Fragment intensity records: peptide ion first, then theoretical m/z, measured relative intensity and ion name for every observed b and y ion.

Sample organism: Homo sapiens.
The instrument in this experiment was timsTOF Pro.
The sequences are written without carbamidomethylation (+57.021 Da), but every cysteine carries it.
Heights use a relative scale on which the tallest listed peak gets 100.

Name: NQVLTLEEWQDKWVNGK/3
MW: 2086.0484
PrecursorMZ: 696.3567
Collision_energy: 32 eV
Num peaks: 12
318.177 43 y3
417.246 80 y4
423.727 100 y7^2
455.261 94 b4
603.325 58 y5
709.839 53 y11^2
766.381 68 y12^2
798.436 64 b7
816.904 58 y13^2
846.447 29 y7
873.446 51 y14^2
922.981 70 y15^2

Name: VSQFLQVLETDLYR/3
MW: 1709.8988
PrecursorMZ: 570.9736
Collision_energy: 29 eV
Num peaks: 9
451.266 86 y3
566.293 76 y4
575.319 92 b5
667.341 65 y5
703.377 100 b6
796.384 98 y6
802.446 17 b7
909.468 39 y7
1008.536 45 y8

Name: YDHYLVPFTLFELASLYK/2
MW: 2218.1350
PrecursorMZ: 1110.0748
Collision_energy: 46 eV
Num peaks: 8
416.156 39 b3
423.260 63 y3
579.220 83 b4
581.329 51 y5
692.304 100 b5
791.372 95 b6
1184.656 32 y10
1428.777 55 y12

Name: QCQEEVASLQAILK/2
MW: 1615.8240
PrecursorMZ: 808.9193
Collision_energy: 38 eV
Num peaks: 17
289.096 44 b2
373.281 34 y3
417.155 49 b3
444.318 26 y4
546.198 33 b4
572.377 100 y5
675.240 43 b5
685.461 65 y6
772.493 67 y7
774.309 46 b6
843.530 42 y8
942.598 32 y9
1071.641 56 y10
1173.521 41 b10
1200.683 32 y11
1328.742 75 y12
1357.642 45 b12

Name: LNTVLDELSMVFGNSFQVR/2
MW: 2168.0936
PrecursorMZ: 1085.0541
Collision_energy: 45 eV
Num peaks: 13
402.246 100 y3
428.250 76 b4
549.314 67 y4
750.389 59 y6
785.404 91 b7
807.411 60 y7
898.488 41 b8
954.479 81 y8
985.520 66 b9
1053.548 89 y9
1116.561 22 b10
1184.588 53 y10
1384.704 18 y12